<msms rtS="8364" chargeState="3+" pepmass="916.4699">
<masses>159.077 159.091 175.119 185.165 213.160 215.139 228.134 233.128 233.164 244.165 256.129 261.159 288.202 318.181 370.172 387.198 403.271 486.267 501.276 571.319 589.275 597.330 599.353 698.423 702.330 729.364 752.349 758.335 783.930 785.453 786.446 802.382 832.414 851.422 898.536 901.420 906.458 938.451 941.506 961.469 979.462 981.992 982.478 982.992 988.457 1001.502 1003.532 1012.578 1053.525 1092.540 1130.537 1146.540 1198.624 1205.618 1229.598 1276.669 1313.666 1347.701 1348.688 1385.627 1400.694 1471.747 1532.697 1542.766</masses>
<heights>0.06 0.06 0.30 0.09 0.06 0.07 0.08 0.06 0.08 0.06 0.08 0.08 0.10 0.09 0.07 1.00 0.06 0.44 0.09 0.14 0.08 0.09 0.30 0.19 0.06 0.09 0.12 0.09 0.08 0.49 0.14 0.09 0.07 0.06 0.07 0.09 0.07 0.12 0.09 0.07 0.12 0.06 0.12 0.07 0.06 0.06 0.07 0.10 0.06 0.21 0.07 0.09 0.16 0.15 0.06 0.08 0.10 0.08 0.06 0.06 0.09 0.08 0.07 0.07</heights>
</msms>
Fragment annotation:
159.077 → int(AS)
175.119 → y1
185.165 → int(VI-CO)
213.160 → int(VI)
228.134 → int(NL)
233.164 → a2
261.159 → b2
318.181 → b3
370.172 → y3-NH3
387.198 → y3
486.267 → y4
571.319 → y10++
599.353 → y5
698.423 → y6
785.453 → y7
832.414 → b8
898.536 → y8
979.462 → b9
1012.578 → y9
1092.540 → b10
1198.624 → y11
1205.618 → b11
1276.669 → b12
1313.666 → y12
1347.701 → b13
1400.694 → y13
1471.747 → y14
1542.766 → y15
What it could be:
- IFGIESQGM[Oxidation]ILAASDGENLSVIVPDR	confident, 99%
Modified residues: oxidation on M9; Molecular formula: C119H195N31O41S; Explained intensity: 63%; Protein: Methionine--tRNA ligase (metG', O66738); Precursor neutral mass: 2746.388 Da; Residues the ladder does not order: I1-F2, I4-G8, P24-D25

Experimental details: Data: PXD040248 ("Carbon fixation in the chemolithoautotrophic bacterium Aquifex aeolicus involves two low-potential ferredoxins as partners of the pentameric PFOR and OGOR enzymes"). Sampled organism(s): Aquifex aeolicus. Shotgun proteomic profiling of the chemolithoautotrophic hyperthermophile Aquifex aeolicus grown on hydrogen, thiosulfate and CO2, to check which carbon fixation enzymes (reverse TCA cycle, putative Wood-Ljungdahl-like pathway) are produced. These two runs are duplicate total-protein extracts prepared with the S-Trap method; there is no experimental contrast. Sample conditions: strain: VF5; material: cells; medium: SME mineral medium with thiosulfate under H2/CO2; time: late exponential phase; extract: total protein extract (5% SDS), S-Trap digestion. Digest: trypsin. Instrument: Q Exactive; fragmentation: HCD.